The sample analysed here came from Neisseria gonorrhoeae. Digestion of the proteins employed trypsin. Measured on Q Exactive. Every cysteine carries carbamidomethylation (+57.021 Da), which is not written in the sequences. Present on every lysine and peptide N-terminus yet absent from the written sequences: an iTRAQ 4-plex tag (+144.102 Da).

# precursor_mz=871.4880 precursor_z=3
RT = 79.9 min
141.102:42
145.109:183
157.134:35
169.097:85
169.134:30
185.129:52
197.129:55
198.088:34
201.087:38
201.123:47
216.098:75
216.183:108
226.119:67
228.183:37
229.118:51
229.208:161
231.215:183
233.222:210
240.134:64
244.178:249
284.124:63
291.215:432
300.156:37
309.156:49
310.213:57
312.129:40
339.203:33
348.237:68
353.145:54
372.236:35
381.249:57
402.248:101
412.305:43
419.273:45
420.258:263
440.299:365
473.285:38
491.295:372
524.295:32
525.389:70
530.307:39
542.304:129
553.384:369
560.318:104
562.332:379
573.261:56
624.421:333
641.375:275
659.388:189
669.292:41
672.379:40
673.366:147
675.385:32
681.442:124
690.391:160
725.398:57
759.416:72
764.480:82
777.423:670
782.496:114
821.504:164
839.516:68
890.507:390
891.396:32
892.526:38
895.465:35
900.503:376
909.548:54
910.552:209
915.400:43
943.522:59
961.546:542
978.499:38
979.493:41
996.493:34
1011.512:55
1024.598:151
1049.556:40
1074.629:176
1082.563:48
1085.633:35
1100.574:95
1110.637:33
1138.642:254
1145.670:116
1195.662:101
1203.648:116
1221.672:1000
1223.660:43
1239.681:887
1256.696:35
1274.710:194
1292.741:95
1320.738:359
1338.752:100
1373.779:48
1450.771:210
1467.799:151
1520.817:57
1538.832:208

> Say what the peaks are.
145.109: cleaved tag, 157.134: int(IA-CO), 169.134: int(PV-CO), 185.129: int(IA), 197.129: int(PV), 198.088: int(NT-H2O), 201.087: int(EA), 201.123: int(TV), 216.098: int(NT), 216.183: a1, 229.118: int(VE), 244.178: b1, 291.215: y1, 300.156: int(VEA), 310.213: int(PVI), 381.249: int(PVIA), 402.248: y2-H2O, 412.305: a3, 420.258: y2, 440.299: b3, 473.285: y3-H2O, 491.295: y3, 525.389: a4, 553.384: b4, 562.332: y4, 624.421: b5, 672.379: y5-H2O, 673.366: y5-NH3, 681.442: b6, 690.391: y5, 759.416: y6-H2O, 764.480: b7-H2O, 777.423: y6, 782.496: b7, 821.504: b8-H2O, 839.516: b8, 890.507: y7, 910.552: b9, 961.546: y8, 1024.598: b10, 1074.629: y9, 1110.637: a11, 1138.642: b11, 1145.670: y10, 1221.672: b12-H2O, 1239.681: b12, 1256.696: y11-H2O, 1274.710: y11, 1320.738: b13-H2O, 1338.752: b13, 1373.779: y12, 1450.771: b14-NH3, 1467.799: b14, 1520.817: b15-H2O, 1538.832: b15

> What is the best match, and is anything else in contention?
VPVIAGTGANNTVEAIALSQAAEK
Posterior probability: 0.99
Other contenders: nothing close

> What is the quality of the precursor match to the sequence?
Theory gives m/z 871.4881; the error is then -0.1 ppm.

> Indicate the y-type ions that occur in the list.
y1, y2, y3, y4, y5, y6, y7, y8, y9, y10, y11 and y12.